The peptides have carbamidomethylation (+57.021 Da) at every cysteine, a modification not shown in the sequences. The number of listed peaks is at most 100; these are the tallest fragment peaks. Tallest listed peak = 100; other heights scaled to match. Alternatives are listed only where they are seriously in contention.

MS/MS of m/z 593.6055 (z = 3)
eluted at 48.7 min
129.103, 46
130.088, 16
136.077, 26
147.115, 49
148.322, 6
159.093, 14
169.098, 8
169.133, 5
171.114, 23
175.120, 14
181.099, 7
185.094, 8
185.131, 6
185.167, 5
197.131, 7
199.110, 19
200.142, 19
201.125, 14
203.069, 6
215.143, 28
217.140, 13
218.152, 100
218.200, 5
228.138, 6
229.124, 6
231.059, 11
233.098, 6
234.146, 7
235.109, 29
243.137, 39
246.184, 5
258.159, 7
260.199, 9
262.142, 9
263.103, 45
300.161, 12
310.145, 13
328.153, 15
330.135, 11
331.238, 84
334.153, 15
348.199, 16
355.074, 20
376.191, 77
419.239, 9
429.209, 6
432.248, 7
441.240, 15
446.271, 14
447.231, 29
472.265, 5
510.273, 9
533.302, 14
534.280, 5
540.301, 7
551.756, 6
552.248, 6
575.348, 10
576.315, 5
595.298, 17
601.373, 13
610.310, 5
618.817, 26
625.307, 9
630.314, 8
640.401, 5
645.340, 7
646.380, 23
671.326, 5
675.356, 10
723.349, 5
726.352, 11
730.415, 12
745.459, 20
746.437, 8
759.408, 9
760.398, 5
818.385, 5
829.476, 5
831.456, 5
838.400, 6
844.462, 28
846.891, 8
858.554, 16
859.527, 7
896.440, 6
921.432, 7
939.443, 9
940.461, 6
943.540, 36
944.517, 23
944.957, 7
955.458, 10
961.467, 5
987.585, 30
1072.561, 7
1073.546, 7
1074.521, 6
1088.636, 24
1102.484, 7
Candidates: {"DFEWVYTDQPHADR": "tentative, 55%"}
Neutral mass: 1777.795 Da
Explained peaks:
| m/z | ion |
|---|---|
| 136.077 | imm(Y) |
| 159.093 | imm(W) |
| 175.120 | y1 |
| 181.099 | y3 2+ |
| 235.109 | a2 |
| 263.103 | b2 |
| 551.756 | y9 2+ |
| 595.298 | y5 |
| 723.349 | y6 |
| 838.400 | y7 |
| 921.432 | y8-H2O |
| 939.443 | y8 |
| 1102.484 | y9 |

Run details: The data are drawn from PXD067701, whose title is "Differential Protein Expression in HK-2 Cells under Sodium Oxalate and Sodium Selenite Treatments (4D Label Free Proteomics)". The biological material was derived from Homo sapiens. Sample conditions: strain: HK-2; material: cells; treatment: sodium oxalate. Digestion enzyme: trypsin. Instrument and fragmentation method: Q Exactive, HCD.